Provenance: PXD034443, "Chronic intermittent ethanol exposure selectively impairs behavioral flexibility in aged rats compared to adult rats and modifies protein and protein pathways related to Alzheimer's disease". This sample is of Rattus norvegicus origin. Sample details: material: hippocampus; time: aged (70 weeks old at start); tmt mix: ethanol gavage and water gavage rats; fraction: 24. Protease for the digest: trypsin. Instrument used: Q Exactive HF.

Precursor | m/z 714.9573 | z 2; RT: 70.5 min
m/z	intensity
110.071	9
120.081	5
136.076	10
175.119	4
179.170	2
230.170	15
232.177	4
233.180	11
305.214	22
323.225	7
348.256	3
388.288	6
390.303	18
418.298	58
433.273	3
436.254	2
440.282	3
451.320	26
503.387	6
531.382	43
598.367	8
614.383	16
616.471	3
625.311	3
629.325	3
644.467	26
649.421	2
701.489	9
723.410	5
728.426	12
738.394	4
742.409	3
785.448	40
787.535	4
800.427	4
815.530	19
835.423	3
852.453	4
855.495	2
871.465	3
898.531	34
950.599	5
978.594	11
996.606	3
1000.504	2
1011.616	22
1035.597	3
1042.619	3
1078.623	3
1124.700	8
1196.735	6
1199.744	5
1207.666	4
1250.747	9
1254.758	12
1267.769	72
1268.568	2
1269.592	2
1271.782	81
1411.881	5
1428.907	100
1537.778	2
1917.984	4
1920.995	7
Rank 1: [TMTpro]-LILGNYK[TMTpro]
Certainty: high
Also possible: n/a
PTMs: a TMTpro tag on the N-terminus and a TMTpro tag on K7; Theoretical neutral mass: 1427.8997 Da; Precursor mass error: +0.2 ppm; Matched intensity: 58%; Protein match: Long-chain-fatty-acid--CoA ligase 4 (Acsl4, O35547); Residues: 118-124; Species: Rattus norvegicus; Measured neutral mass: 1427.900 Da; Stretches of unproven order: none
Fragment ions: parent at 1428.907 | b1 at 418.298 | b2 at 531.382 | y4 at 785.448 | y5 at 898.531 | y1 at 451.320 | b3 at 644.467 | tag ion at 305.214 | y6 at 1011.616 | b5 at 815.530 | a1 at 390.303 | y2 at 614.383 | y3 at 728.426 | b6 at 978.594 | Imm-Y at 136.076 | b4 at 701.489 | a2 at 503.387 | a6 at 950.599 | a5 at 787.535 | a3 at 616.471